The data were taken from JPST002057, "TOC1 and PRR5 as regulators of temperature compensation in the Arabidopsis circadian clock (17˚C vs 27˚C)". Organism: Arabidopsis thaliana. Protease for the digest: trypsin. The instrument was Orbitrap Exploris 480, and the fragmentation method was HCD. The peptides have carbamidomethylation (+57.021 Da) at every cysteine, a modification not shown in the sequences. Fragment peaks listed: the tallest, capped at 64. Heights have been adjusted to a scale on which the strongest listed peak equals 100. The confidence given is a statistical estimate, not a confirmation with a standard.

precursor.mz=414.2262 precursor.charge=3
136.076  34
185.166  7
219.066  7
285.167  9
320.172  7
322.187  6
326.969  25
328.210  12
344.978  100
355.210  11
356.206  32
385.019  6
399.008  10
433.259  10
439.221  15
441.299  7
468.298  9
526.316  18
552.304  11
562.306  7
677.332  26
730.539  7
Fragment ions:
imm. Y	136.076
b2	285.167
a3	328.210
b3	356.206
y3	439.221
b5	526.316
y4	552.304
Shortlist:
1. RQALGYIYEK 0.99
Monoisotopic mass: 1239.6612 Da
Precursor mass error: -3.5 ppm
Explained intensity: 35%
Cleavages seen: 5 of 9
Neutral mass: 1239.657 Da
Order not fixed by the main ion series: R1-Q2, L4-G5, Y8-K10